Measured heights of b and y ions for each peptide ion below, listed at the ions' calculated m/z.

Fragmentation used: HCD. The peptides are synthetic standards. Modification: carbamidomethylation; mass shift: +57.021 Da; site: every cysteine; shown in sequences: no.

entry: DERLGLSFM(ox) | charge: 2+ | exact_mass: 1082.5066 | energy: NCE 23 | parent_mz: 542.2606
	166.05 100 y1+
	245.08 5 b2+
	313.12 49 y2+
	400.15 37 y3+
	401.18 12 b3+
	459.74 3 b8++
	484.75 1 y8++
	513.24 6 y4+
	514.26 14 b4+
	570.26 8 y5+
	571.28 8 b5+
	683.34 7 y6+
	684.37 50 b6+
	771.40 38 b7+
	839.44 6 y7+
	918.47 64 b8+

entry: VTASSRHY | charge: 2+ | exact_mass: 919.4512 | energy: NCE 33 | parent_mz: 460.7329
	182.08 7 y1+
	201.12 13 b2+
	319.14 9 y2+
	360.67 5 y6++
	411.20 18 y7++
	475.24 5 y3+
	562.27 11 y4+
	649.31 45 y5+
	720.34 100 y6+
	821.39 57 y7+

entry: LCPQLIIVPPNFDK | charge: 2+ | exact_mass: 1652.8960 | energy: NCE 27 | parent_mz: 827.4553
	147.11 2 y1+
	274.12 19 b2+
	409.21 2 y3+
	499.23 7 b4+
	612.32 13 b5+
	620.30 3 y5+
	690.90 62 y12++
	717.36 100 y6+
	725.40 12 b6+
	770.91 4 y13++
	816.43 29 y7+
	838.49 7 b7+
	929.51 34 y8+
	937.55 7 b8+
	1042.59 35 y9+
	1155.68 21 y10+
	1283.74 1 y11+
	1380.79 31 y12+